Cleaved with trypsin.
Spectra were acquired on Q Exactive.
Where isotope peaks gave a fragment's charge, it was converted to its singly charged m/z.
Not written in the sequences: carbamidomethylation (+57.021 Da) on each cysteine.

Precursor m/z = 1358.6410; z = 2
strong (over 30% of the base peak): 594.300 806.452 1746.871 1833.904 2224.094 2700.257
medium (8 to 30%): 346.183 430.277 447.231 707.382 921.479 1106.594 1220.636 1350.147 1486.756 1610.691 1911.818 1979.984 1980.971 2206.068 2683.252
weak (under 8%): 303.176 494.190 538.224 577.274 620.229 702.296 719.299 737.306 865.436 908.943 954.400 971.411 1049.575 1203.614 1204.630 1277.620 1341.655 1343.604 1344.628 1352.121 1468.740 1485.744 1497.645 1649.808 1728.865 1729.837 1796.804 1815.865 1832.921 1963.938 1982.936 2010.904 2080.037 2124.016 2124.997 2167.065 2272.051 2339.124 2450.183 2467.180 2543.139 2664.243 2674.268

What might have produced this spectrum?
YSQDGSVFSPYQHNGKDVIFTGNR (confidence 0.99)

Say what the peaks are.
{"y3": 346.183, "y4": 447.231, "b4": 494.190, "y5-NH3": 577.274, "y5": 594.300, "b6-H2O": 620.229, "y6": 707.382, "b7-H2O": 719.299, "b7": 737.306, "y7": 806.452, "y8": 921.479, "b9": 971.411, "y9": 1049.575, "y10": 1106.594, "y11-NH3": 1203.614, "y11": 1220.636, "y13-NH3": 1468.740, "y13": 1485.744, "b14": 1610.691, "y16-NH3": 1815.865, "y16": 1832.921, "y17": 1979.984, "y17 13C": 1980.971, "y20-NH3": 2206.068}